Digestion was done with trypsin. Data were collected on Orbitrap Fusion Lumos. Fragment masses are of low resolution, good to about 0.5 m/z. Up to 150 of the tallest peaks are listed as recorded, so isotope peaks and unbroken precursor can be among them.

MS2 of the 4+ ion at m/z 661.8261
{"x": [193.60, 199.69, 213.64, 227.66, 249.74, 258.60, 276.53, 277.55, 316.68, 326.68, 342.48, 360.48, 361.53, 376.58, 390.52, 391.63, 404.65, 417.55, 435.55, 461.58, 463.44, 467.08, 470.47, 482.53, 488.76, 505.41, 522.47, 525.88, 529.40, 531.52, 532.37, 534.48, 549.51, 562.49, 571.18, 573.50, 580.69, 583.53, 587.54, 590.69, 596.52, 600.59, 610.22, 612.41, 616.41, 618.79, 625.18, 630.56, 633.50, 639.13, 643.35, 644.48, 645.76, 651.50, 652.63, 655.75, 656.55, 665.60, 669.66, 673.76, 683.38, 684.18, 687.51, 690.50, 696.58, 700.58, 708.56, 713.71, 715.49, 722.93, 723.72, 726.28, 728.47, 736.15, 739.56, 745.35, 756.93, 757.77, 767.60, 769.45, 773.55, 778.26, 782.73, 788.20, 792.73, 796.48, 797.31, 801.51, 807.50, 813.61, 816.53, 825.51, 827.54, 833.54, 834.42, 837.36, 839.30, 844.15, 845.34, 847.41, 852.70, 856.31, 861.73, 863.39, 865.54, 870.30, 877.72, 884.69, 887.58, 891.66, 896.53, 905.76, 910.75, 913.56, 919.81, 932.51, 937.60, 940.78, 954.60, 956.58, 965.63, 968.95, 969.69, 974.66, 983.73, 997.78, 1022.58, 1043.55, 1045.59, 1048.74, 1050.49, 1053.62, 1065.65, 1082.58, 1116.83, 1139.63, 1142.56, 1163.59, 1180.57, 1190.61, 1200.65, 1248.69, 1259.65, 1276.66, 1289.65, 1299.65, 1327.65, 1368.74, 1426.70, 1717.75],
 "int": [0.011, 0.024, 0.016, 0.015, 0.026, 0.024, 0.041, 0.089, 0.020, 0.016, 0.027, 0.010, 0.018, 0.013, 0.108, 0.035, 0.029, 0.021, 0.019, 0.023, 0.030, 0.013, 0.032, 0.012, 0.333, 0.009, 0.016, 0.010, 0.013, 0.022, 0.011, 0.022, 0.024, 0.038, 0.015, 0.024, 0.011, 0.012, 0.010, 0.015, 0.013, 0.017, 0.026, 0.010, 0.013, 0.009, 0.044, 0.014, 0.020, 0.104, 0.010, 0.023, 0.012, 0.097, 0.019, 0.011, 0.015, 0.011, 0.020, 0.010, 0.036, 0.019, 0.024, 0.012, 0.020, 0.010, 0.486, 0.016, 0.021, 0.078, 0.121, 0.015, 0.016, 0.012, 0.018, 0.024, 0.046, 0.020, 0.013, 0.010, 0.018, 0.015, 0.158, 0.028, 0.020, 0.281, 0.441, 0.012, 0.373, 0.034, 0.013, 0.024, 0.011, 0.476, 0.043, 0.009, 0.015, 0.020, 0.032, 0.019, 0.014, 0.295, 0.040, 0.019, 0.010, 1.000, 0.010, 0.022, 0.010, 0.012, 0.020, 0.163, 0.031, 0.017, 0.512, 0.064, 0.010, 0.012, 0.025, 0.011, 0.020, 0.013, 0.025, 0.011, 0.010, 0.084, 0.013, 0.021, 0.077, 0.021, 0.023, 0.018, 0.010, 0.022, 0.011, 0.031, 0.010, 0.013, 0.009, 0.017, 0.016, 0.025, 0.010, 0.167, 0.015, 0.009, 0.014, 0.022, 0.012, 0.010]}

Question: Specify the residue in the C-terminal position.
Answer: K, that is, lysine.

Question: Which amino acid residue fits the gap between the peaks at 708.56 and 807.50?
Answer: Measured gap 98.94 versus residue mass 99.07: a match to valine (V).

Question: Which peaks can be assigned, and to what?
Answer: y5+ (651.50), y6+ +G (708.56), y7+ +V (807.50), y12+ (1368.74), y18++ (1048.74), b5+ (549.51), b7+ +FE (825.51), b8+ +E (954.60), b9+ +Q (1082.58), b10+ +G (1139.63), b11+ +H (1276.66), b11++ (639.13), b12++ +P (687.51), b13++ +A (722.93), b14++ +F (796.48), b15++ +F (870.30), b16++ +V (919.81), b18++ +VG (997.78), b22+++ (833.54), y4-H2O+ (470.47), y5-H2O+ (633.50), y5+ iso1 (652.63)

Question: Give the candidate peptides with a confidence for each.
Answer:
- LLGQHFEEQGHPAFFVVGYPDEK, probability 99%